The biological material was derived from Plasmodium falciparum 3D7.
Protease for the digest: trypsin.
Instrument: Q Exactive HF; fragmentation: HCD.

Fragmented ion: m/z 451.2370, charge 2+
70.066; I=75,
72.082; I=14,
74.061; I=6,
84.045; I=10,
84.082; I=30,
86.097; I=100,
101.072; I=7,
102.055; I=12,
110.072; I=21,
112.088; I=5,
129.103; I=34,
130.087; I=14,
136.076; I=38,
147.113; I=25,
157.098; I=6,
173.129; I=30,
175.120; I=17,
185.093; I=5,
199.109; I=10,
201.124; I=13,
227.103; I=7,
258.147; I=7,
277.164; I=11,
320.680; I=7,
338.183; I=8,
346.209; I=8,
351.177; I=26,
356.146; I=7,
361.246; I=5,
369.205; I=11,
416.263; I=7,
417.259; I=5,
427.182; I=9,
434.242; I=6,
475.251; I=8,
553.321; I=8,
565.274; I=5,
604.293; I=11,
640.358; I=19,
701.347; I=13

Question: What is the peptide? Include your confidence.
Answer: LSPEEAQK, probability 99%

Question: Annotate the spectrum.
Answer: 70.07: imm. P | 84.05: imm. E-H2O | 84.08: imm. K-NH3 | 86.10: imm. L/I | 101.07: imm. Q | 102.06: imm. E | 129.10: y1-H2O | 130.09: y1-NH3 | 147.11: y1 | 157.10: int. SP-CO | 173.13: a2 | 185.09: int. SP | 199.11: int. PE-CO | 201.12: b2 | 227.10: int. PE | 258.15: y2-NH3 | 346.21: y3 | 351.18: y6++ | 356.15: int. PEE | 427.18: int. PEEA | 475.25: y4 | 604.29: y5 | 701.35: y6

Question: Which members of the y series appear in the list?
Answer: y1, y3, y4, y5 and y6.

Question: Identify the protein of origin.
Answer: PUB domain-containing protein, putative (PF3D7_0931400, C0H579), residues 94 to 101.

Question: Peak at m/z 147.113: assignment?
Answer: The peak at m/z 147.113 is assigned to y1, which represents the last residue (K), charge 1+.

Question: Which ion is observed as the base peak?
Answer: m/z 86.097 represents imm. L/I, namely the immonium ion of leucine or isoleucine.